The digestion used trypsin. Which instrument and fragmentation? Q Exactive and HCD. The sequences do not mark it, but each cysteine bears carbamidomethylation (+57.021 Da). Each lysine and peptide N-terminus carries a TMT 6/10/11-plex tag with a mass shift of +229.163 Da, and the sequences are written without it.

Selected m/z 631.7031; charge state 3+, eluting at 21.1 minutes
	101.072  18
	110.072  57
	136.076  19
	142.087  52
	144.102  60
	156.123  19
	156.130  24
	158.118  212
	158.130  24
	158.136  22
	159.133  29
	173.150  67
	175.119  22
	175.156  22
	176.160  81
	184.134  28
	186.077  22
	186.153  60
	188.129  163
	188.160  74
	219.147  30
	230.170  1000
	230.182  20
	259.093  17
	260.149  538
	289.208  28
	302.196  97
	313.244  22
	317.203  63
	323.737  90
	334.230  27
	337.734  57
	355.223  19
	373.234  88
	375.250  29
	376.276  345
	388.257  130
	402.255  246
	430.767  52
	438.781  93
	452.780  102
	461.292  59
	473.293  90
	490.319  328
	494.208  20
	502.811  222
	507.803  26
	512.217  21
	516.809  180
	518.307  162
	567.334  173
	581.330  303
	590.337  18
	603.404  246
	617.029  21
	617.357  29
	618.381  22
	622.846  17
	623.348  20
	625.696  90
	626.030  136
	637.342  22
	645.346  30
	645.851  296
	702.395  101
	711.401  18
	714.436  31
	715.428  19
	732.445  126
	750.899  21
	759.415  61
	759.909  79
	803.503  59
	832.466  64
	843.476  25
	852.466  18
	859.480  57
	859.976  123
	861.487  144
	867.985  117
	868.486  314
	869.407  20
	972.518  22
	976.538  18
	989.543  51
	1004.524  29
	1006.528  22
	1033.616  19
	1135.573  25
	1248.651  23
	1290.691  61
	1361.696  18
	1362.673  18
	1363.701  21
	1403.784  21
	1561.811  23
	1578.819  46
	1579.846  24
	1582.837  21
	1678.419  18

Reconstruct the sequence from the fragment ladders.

The precursor m/z of 631.7031 at charge 3+ translates to a neutral mass of 1892.087 Da.

y-ion series, C-terminus onward, starting at 19.018 (water plus a proton):
y1 376.276: +357.258 = K(+229.16)
y2 490.319: +114.043 = N
y3 603.404: +113.085 = L/I
y4 732.445: +129.041 = E
y5 861.487: +129.042 = E
y6 989.543: +128.056 = Q
From the end of the y ladder to the whole peptide (MH+): 903.55 = a gap, not read here

b-ion ladder, read starting at the N-terminus, from a single proton (1.007):
b1 317.203: +316.196 = S with the terminal +229.16
b3 803.503: +486.300 = a gap that could be E + K(+229.16)
b 1290.691: +487.188 = a gap, not read here
b 1403.784: +113.093 = L/I
From the last b ion up to MH+ less water: 471.30 = a gap that could be K(+229.16) + N

Joining the ladders at b 803.503 and y 989.543: 101.06 = T

What the steps support is S<486.300>TQEELNK; they leave the rest open. Mass does not tell L from I, so L stands for either.

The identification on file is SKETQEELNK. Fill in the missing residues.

The gap of 486.300 is K[TMT6plex]E, calculated 486.300.
Total: 1892.082 Da calculated, 1892.087 Da from the precursor.

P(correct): 0.99
Peak annotations: 230.17 [intact tag], 376.28 [y1], 490.32 [y2], 581.33 [b6^2], 645.85 [b7^2], 603.40 [y3], 402.26 [b3^2], 516.81 [b5^2], 861.49 [y5], 626.03 [parent-NH3^3], 732.45 [y4], 452.78 [b4^2], 702.40 [b8^2], 625.70 [parent-H2O^3], 473.29 [y2-NH3], 317.20 [b1], 759.42 [b9^2], 1290.69 [b7], 803.50 [b3], 337.73 [b2^2], 989.54 [y6], 714.44 [y4-H2O], 289.21 [a1], 507.80 [b5-H2O^2], 843.48 [y5-H2O], 637.34 [b7-NH3^2], 972.52 [y6-NH3], 1403.78 [b8], 750.90 [b9-NH3^2], 101.07 [imm. Q]